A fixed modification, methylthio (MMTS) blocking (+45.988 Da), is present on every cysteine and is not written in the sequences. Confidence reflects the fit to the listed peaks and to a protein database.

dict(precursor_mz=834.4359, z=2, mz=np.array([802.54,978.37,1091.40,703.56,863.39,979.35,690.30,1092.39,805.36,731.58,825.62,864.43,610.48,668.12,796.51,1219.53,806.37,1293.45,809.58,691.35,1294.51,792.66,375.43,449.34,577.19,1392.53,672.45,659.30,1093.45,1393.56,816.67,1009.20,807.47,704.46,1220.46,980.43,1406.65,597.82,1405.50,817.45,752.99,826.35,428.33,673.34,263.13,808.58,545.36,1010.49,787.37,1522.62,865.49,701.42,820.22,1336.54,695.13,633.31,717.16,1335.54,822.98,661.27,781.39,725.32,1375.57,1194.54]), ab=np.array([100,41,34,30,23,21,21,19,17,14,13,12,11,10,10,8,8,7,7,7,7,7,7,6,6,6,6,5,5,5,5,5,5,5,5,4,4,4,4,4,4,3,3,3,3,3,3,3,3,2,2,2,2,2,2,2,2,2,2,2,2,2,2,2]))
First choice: YVADKIN(deam)GFNAVVEK
Reliability: 0.99
Modified residues: deamidation on N7 | Molecular formula: C76H118N18O24 | Share of listed intensity explained: 56% | Cleavages seen: 11 of 14 | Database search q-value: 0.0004 | Species: Bemisia tabaci | Measured neutral mass: 1666.857 Da | Stretches of unproven order: Y1-V2, G8-F9, E14-K15
Peaks accounted for: y5 at 545.36, y6 at 659.30, y8 at 863.39, y9 at 978.37, y10 at 1091.40, y11 at 1219.53, y11(2+) at 610.48, y12(2+) at 668.12, y13(2+) at 703.56, b2 at 263.13, b5 at 577.19, b6 at 690.30, b7 at 805.36, b11 at 1194.54, b12 at 1293.45, b13 at 1392.53, b7-18 at 787.37, b13-17 at 1375.57, precursor-18(2+) at 825.62, b6 iso1 at 691.35, y8 iso1 at 864.43, y9 iso1 at 979.35, y10 iso1 at 1092.39, y11 iso1 at 1220.46, b12 iso1 at 1294.51, b13 iso1 at 1393.56

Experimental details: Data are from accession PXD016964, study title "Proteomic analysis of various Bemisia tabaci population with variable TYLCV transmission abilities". Source organism: Bemisia tabaci. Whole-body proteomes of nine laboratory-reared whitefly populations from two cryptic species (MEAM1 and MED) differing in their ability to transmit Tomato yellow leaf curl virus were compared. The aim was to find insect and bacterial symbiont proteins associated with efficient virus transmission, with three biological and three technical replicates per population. Sample details: material: whole adult insects; medium: cotton seedlings. For digestion, trypsin was used. Instrument = LTQ Orbitrap Velos. Expect fragment mass errors of up to 0.5 m/z.